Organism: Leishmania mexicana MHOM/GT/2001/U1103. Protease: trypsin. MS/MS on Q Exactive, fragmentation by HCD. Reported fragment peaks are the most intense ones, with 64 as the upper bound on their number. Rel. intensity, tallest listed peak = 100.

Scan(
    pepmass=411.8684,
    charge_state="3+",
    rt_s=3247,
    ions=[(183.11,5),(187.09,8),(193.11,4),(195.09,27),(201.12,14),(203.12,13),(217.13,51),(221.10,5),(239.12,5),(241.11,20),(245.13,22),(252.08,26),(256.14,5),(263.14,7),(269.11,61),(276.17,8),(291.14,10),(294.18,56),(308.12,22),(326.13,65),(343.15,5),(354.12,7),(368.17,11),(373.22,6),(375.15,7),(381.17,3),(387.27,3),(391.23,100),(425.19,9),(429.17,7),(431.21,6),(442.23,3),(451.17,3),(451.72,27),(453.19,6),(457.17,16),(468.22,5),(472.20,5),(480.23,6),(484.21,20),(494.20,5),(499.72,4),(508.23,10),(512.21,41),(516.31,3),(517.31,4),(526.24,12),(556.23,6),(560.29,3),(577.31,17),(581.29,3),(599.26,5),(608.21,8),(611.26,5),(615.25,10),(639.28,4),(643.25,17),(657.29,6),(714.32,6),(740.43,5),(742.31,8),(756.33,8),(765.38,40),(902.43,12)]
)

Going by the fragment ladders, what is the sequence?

Given a precursor m/z of 411.8684 and a charge of 3+, the neutral mass equals 1232.583 Da.

y ladder, read from the C-terminal end, beginning with water plus a proton (19.018):
y2 294.18: +275.16 = a gap (could be F + K, in either order)
y3 391.23: +97.05 = P
y4 577.31: +186.08 = W
y6 765.38: +188.07 = a gap (could be G + M, or S + T, in either order)
y7 902.43: +137.05 = H
From the final y ion to the whole peptide (MH+): 331.16 = a gap, left open

b ladder from the N-terminus, baseline proton = 1.007:
b2 201.12: +200.11 = a gap (could be L/I + S, or T + V, in either order)
b 526.24: +325.12 = a gap, left open
b 657.29: +131.05 = M

Across the two ladders, b 201.12 to the complement of y 902.43: 131.05 = M
Across the two ladders, b 526.24 to the complement of y 765.38: 57.02 = G

These steps get as far as [200.11 Da]MHGMWP[275.16 Da], leaving the gaps open.

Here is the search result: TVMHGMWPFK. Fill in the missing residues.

Gap 200.11 -> TV (200.116)
Gap 275.16 -> FK (275.163)
Its calculated mass is 1232.583 Da, and the precursor gives 1232.583.

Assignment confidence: 0.99
Interpreted peaks:
183.11: b2-H2O
201.12: b2
276.17: y2-H2O
294.18: y2
326.13: MHG internal
368.17: VMH internal
373.22: y3-H2O
375.15: GMW internal
391.23: y3
425.19: VMHG internal
431.21: WPF internal
451.72: y7++
457.17: MHGM internal
472.20: GMWP internal
508.23: b5-H2O
512.21: HGMW internal
526.24: b5
560.29: y4-NH3
577.31: y4
639.28: b6-H2O
657.29: b6
765.38: y6
902.43: y7